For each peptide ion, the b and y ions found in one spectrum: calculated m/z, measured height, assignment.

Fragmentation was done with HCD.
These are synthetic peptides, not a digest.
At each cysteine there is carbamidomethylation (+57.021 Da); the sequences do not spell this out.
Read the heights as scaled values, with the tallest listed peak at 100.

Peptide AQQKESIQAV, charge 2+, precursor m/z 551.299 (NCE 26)
118.086 31 y1+
189.123 100 y2+
200.103 86 b2+
317.182 26 y3+
328.162 18 b3+
336.669 3 b6++
393.211 12 b7++
430.266 3 y4+
451.751 2 y8++
456.257 5 b4+
457.241 98 b8++
492.759 64 b9++
515.780 5 y9++
517.298 1 y5+
585.299 13 b5+
646.341 1 y6+
672.331 25 b6+
774.436 22 y7+
785.415 83 b7+
902.494 58 y8+
913.474 71 b8+
984.511 19 b9+

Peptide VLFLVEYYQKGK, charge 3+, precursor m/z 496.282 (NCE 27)
147.113 1 y1+
204.134 5 y2+
213.160 32 b2+
332.229 5 y3+
360.228 9 b3+
393.711 3 y6++
458.232 4 y7++
460.288 5 y4+
473.312 2 b4+
507.766 28 y8++
564.308 26 y9++
623.351 11 y5+
637.843 100 y10++
694.385 25 y11++
786.414 18 y6+
915.457 28 y7+
1014.525 27 y8+
1127.609 4 y9+

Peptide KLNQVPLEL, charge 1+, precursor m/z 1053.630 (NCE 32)
242.186 3 b2+
261.145 4 y2+
356.229 6 b3+
471.281 28 y4+
484.288 10 b4+
570.350 6 y5+
583.356 100 b5+
680.409 5 b6+
793.493 10 b7+
922.536 15 b8+

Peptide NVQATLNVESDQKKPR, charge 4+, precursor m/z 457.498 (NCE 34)
175.119 45 y1+
214.119 42 b2+
272.172 100 y2+
328.714 22 y5++
342.177 31 b3+
386.227 15 y6++
400.267 69 y3+
413.214 22 b4+
429.743 95 y7++
494.265 89 y8++
514.262 22 b5+
528.362 35 y4+
543.799 64 y9++
600.820 55 y10++
627.346 8 b6+
656.420 30 y5+
707.886 8 y12++
741.389 7 b7+
743.405 5 y13++
771.447 18 y6+
858.479 50 y7+
969.500 5 b9+
987.522 34 y8+

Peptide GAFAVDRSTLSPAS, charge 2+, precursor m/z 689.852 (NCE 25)
177.087 2 y2+
274.140 100 y3+
276.134 9 b3+
347.171 9 b4+
361.172 35 y4+
446.240 4 b5+
474.256 2 y5+
509.769 1 b10++
553.285 6 b11++
575.304 1 y6+
601.812 10 b12++
625.822 1 y12++
637.330 9 b13++
717.368 2 b7+
804.400 3 b8+
818.437 1 y8+
905.448 5 b9+
933.464 9 y9+
1018.532 32 b10+
1032.532 8 y10+
1103.569 5 y11+
1105.564 76 b11+

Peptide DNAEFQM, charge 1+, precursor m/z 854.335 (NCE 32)
150.058 5 y1+
230.077 98 b2+
278.117 20 y2+
301.114 100 b3+
425.185 18 y3+
430.157 52 b4+
577.225 14 b5+

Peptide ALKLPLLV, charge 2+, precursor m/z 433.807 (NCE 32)
118.086 56 y1+
185.128 7 b2+
231.170 54 y2+
262.184 10 b5++
313.223 15 b3+
426.307 63 b4+
441.307 34 y4+
523.360 43 b5+
636.444 100 b6+
682.486 30 y6+
749.528 15 b7+